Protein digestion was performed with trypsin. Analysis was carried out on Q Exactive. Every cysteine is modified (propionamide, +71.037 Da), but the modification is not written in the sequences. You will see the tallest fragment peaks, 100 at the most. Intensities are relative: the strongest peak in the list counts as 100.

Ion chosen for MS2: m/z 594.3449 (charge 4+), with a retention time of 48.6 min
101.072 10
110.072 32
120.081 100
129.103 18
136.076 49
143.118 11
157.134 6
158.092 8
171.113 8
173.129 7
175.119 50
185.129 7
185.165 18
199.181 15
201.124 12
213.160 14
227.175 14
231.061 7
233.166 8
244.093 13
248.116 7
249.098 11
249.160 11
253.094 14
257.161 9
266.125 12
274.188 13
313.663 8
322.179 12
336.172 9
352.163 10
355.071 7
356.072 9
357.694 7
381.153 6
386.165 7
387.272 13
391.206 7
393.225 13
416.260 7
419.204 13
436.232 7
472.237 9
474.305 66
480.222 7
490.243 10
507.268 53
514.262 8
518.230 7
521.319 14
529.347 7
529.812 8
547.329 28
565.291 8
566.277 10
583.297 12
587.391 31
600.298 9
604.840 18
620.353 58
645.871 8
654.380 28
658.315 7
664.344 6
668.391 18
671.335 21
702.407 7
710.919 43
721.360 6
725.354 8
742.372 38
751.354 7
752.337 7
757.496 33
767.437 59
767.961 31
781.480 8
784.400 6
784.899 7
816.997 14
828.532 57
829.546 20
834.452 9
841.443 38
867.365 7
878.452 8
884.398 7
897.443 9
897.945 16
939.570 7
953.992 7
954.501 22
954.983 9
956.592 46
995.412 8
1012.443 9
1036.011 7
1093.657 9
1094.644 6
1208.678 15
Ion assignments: {"imm(Q)": 101.072, "imm(H)": 110.072, "AV-CO internal": 143.118, "y1-NH3": 158.092, "AV internal": 171.113, "y1": 175.119, "VL-CO internal": 185.165, "LL-CO internal": 199.181, "a2": 201.124, "VL internal": 213.160, "LL internal": 227.175, "DQ internal": 244.093, "DH internal": 253.094, "y2-NH3": 257.161, "HQ internal": 266.125, "y2": 274.188, "b6²⁺": 336.172, "VDH internal": 352.163, "DHQ internal": 381.153, "DQAA internal": 386.165, "y3": 387.272, "b4": 472.237, "y4": 474.305, "VDHQ internal": 480.222, "y10²⁺": 547.329, "y5": 587.391, "b5": 600.298, "y11²⁺": 604.840, "y12-NH3²⁺": 645.871, "y12²⁺": 654.380, "b6": 671.335, "y13-NH3²⁺": 702.407, "y13²⁺": 710.919, "b7-NH3": 725.354, "b7": 742.372, "y7": 757.496, "y15²⁺": 816.997, "y8": 828.532, "b8": 841.443, "y9-NH3": 939.570, "y9": 956.592, "y10": 1093.657, "y11": 1208.678}
Peptide candidates:
  LDKDQAAVLLVDHQAGLLSLVR (prob. 0.99)
Mods: none | Elemental formula: C105H180N30O32 | Calculated monoisotopic mass: 2373.3380 Da | Cleavages seen: 17 of 21 | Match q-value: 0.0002 | Neutral mass: 2373.350 Da